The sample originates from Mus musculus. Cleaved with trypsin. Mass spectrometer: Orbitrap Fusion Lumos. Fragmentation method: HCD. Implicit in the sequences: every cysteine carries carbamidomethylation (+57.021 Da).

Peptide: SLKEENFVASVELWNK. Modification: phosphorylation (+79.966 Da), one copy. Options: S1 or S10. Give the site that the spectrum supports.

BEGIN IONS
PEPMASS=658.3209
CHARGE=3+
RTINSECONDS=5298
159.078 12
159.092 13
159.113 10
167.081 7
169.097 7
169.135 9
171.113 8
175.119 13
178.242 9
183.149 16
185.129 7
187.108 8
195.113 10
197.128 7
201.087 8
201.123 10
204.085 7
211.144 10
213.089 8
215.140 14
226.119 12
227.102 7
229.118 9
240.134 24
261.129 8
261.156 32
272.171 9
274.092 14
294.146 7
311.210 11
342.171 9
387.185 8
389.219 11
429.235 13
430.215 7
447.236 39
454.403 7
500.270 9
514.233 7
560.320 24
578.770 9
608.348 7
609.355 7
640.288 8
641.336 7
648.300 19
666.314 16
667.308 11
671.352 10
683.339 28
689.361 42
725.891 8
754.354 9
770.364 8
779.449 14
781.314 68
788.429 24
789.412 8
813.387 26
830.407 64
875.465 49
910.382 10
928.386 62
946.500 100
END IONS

Modification at S1 explains b6+ at 781.314, b7+ at 928.386 and y8+ at 946.500; modification at S10 does not. S1 is the site: S(ph)LKEENFVASVELWNK.

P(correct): 0.99
Peak assignments: int. AS at 159.078, immonium W at 159.092, int. SV-CO at 159.113, int. SV-H2O at 169.097, int. VA at 171.113, int. SV at 187.108, int. VE-CO at 201.123, int. VE at 229.118, y2+ at 261.156, b3-H3PO4+ at 311.210, b6-H3PO4++ at 342.171, int. KEE at 387.185, y7-H2O++ at 429.235, y3+ at 447.236, int. LKEE at 500.270, b8++ at 514.233, y4+ at 560.320, y5-H2O+ at 671.352, b6-H3PO4+ at 683.339, y5+ at 689.361, b6+ at 781.314, y6+ at 788.429, b7-H3PO4+ at 830.407, y7+ at 875.465, b7+ at 928.386, y8+ at 946.500